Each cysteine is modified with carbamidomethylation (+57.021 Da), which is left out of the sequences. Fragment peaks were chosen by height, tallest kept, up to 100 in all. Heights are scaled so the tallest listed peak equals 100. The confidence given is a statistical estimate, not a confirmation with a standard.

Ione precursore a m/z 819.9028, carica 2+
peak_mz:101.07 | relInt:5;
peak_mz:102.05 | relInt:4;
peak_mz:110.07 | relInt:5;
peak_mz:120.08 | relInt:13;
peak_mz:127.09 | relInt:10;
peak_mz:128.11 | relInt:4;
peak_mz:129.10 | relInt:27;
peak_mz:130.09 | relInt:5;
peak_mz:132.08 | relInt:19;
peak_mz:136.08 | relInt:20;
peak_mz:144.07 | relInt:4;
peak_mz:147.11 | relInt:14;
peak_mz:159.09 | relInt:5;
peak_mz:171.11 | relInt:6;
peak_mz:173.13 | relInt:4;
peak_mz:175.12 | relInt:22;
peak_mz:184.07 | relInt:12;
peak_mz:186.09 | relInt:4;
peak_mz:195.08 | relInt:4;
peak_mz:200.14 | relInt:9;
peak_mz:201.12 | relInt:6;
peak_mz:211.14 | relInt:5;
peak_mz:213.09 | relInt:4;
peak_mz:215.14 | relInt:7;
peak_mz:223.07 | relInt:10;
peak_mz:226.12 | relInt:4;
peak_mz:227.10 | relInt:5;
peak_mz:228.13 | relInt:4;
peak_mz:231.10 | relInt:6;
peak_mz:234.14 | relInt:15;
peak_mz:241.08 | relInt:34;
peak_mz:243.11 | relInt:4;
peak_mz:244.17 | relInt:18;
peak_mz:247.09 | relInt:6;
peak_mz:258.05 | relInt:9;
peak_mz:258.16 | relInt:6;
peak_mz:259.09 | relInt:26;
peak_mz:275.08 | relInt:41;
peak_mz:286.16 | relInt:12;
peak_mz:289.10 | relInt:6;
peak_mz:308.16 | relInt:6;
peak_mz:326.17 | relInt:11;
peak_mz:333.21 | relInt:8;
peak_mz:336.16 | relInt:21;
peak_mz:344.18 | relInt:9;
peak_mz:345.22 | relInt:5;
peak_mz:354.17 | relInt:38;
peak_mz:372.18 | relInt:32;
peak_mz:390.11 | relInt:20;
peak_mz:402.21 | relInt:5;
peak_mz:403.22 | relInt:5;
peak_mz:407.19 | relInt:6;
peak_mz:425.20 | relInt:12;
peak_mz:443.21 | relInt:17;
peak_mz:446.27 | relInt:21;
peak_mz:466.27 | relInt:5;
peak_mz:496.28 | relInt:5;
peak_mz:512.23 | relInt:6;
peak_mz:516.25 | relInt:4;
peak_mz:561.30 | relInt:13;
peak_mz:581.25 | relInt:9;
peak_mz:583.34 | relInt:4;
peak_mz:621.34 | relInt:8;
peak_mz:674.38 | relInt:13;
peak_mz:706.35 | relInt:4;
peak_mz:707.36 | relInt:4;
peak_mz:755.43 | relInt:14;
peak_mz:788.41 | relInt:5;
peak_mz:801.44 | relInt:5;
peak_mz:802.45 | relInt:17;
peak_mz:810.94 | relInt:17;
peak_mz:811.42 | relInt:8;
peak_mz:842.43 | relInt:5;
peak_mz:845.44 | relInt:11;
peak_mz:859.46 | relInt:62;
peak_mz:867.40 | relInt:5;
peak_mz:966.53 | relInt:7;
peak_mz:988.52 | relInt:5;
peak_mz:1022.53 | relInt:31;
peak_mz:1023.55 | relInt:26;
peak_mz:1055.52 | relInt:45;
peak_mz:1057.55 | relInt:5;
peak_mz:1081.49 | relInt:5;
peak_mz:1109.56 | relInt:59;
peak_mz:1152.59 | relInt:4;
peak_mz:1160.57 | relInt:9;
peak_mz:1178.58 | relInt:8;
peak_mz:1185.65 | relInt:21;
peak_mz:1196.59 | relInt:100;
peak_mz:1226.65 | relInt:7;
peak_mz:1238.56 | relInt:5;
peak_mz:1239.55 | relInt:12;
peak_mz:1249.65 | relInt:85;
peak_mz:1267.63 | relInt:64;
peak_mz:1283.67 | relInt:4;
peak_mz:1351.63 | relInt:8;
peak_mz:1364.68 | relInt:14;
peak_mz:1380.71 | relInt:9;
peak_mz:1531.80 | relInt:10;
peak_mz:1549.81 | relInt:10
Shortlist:
- [Acetyl]-ESLASSYGQLDTGLR (80%)
Peak identities:
175.12 → y1
345.22 → y3
446.27 → y4
561.30 → y5
674.38 → y6
802.45 → y7
859.46 → y8
1022.53 → y9
1109.56 → y10
1196.59 → y11
1267.63 → y12
1380.71 → y13
259.09 → b2
372.18 → b3
443.21 → b4
842.43 → y8-NH3
1178.58 → y11-H2O
241.08 → b2-H2O
354.17 → b3-H2O
425.20 → b4-H2O
512.23 → b5-H2O
144.07 → a1
231.10 → a2
344.18 → a3
171.11 → int. GL
173.13 → int. SL-CO
186.09 → int. GQ
201.12 → int. SL
101.07 → immonium Q
102.05 → immonium E
136.08 → immonium Y

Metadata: The sample material stems from Nicotiana benthamiana. Formaldehyde-fixed leaves; FANS then FAPS of CoilinA-GFP particles, ultracentrifugation; or TurboID biotin labelling with streptavidin enrichment. SDS-PAGE in-gel digestion, C18 StageTips; nanoLC-MS/MS on Exploris 480 (top20 HCD) or Q Exactive HF (top7). Experimental condition: material: leaf nuclear fractions and isolated Cajal bodies; extract: fluorescence-activated sorted nuclei and particles, crosslink reversed; method: label-free, Orbitrap Exploris 480, top20 HCD; pooled peak list. Protein digestion was performed with trypsin. Fragment m/z values are singly charged equivalents where a charge could be assigned, and as recorded otherwise.